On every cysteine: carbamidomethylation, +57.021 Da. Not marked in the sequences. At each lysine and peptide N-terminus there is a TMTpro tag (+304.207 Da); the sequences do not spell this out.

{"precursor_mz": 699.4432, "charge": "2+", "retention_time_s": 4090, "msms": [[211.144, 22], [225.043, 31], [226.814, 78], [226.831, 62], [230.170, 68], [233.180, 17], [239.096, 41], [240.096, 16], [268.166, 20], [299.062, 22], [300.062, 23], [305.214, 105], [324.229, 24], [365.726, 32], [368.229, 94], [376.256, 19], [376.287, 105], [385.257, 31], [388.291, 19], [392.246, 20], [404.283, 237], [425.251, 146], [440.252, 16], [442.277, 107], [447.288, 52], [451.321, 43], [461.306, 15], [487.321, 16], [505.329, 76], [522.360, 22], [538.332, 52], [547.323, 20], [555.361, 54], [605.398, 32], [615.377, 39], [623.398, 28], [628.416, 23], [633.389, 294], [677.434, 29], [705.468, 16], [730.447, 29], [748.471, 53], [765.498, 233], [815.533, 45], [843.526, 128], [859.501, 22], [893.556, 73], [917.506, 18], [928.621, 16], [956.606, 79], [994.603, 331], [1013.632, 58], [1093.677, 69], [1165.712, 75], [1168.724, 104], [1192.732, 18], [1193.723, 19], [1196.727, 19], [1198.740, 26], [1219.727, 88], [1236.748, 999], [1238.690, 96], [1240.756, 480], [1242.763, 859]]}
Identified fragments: 385.257 is y3; 442.277 is y4; 555.361 is y5; 765.498 is y7; 893.556 is y8; 994.603 is y9; 404.283 is b1; 505.329 is b2; 633.389 is b3; 730.447 is b4; 843.526 is b5; 956.606 is b6; 1013.632 is b7; 368.229 is y3-17; 425.251 is y4-17; 538.332 is y5-17; 748.471 is y7-17; 487.321 is b2-18; 615.377 is b3-18; 376.287 is a1; 605.398 is a3; 815.533 is a5; 928.621 is a6; 268.166 is IGP internal; 324.229 is PII internal; 440.252 is TQPI internal; 305.214 is cleaved tag
Likeliest peptide: VTQPIIGPLR
Certainty: confident, 99%
Chemical formula: C58[13C]7H113N15[15N]2O16; Theoretical neutral mass: 1396.8727 Da; Mass error: -0.6 ppm; Explained intensity: 41%; Backbone bonds with an ion: 7 of 9; Stretches of unproven order: P8-R10

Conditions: Digestion: trypsin. Data acquired on Orbitrap Fusion Lumos.